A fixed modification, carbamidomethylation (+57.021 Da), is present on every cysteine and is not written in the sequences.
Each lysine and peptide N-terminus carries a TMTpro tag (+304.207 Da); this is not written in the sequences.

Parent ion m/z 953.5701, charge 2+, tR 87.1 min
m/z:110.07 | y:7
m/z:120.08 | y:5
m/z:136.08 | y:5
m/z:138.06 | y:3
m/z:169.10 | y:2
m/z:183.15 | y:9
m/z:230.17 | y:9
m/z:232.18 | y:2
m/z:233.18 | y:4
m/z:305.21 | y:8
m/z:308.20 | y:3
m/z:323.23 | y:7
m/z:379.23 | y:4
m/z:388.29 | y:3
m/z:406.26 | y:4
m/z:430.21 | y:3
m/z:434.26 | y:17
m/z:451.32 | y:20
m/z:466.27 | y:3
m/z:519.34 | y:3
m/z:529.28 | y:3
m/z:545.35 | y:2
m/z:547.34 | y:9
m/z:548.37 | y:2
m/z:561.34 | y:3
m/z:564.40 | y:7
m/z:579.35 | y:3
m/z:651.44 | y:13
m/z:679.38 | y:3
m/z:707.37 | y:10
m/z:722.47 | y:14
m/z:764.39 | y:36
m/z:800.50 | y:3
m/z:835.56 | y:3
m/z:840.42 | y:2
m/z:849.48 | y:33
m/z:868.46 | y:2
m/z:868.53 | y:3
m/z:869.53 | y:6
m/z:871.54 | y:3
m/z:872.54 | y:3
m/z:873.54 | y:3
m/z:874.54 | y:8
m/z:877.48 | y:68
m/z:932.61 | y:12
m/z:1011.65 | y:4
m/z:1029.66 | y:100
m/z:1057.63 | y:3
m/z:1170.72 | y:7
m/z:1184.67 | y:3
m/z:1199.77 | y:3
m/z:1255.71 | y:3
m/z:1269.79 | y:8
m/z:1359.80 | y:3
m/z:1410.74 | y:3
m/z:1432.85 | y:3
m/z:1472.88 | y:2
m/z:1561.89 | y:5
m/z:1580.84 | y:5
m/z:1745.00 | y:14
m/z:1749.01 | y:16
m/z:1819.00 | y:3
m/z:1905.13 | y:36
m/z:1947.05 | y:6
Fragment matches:
mz,ion
451.32,y1
564.40,y2
651.44,y3
722.47,y4
835.56,y5
932.61,y6
1029.66,y7
1199.77,y9
1359.80,y10
1472.88,y11
434.26,b1
547.34,b2
707.37,b3
764.39,b4
877.48,b5
1184.67,b8
1255.71,b9
1011.65,y7-H2O
406.26,a1
519.34,a2
679.38,a3
849.48,a5
308.20,LPP internal
379.23,PPIA internal
466.27,PPIAS internal
579.35,PPIASL internal
305.21,tag ion
Peptide candidates:
  ELCGLPPIASLK | 99%
Modified residues: only the fixed ones
Chemical formula: C74[13C]14H150N16[15N]4O23S
Calculated monoisotopic mass: 1905.1255 Da
Precursor error: +0.1 ppm
Bond coverage: 11 of 11
Protein's organism: Rattus norvegicus
Observed mass: 1905.126 Da

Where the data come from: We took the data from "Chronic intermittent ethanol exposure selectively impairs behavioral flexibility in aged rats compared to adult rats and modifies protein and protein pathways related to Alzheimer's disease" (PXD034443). Source organism: Rattus norvegicus. Experimental condition: material: hippocampus; time: young adult (8 weeks old at start); tmt mix: ethanol gavage and water gavage rats; fraction: 13. Proteins were subjected to digestion with trypsin. Which instrument? Q Exactive HF.